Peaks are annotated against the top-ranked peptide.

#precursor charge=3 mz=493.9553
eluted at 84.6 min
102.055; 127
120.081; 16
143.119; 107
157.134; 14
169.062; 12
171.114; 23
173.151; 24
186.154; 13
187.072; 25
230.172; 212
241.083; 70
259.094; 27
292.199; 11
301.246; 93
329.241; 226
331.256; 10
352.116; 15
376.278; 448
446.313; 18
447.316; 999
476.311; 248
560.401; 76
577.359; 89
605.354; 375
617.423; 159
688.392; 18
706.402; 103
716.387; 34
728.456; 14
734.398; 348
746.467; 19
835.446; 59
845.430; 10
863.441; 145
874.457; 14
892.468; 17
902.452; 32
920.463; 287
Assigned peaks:
- y1, 376.28
- y2, 447.32
- y3, 560.40
- y4, 617.42
- y5, 746.47
- b1, 329.24
- b2, 476.31
- b3, 605.35
- b4, 734.40
- b5, 863.44
- b6, 920.46
- y5-H2O, 728.46
- b4-H2O, 716.39
- b5-H2O, 845.43
- b6-H2O, 902.45
- a1, 301.25
- a3, 577.36
- a4, 706.40
- a5, 835.45
- a6, 892.47
- int(GL-CO), 143.12
- int(EG-H2O), 169.06
- int(GL), 171.11
- int(EG), 187.07
- int(EE-H2O), 241.08
- int(EE), 259.09
- imm E, 102.06
- imm F, 120.08
- cleaved tag, 230.17
Candidate: [TMT6plex]-VFEEEGLAK[TMT6plex] (confidence 0.99)
Chemical formula: C62[13C]8H112N12[15N]2O20
Mass error: +3.7 ppm
Share of listed intensity explained: 97%
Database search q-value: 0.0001
Source protein: Citryl-CoA lyase (Dhaf_3086, B8G048)
Location: 250-258
Protein's organism: Desulfitobacterium hafniense
Observed mass: 1478.844 Da

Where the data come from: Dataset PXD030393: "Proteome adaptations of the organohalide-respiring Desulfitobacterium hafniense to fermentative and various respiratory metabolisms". Species: Desulfitobacterium hafniense DCB-2. Recorded for this sample: strain: DCB-2; material: cells; extract: OFF-Gel peptide fraction; fraction: 01. Proteins were subjected to digestion with trypsin. Spectra from Orbitrap Fusion Lumos, fragmentation method HCD.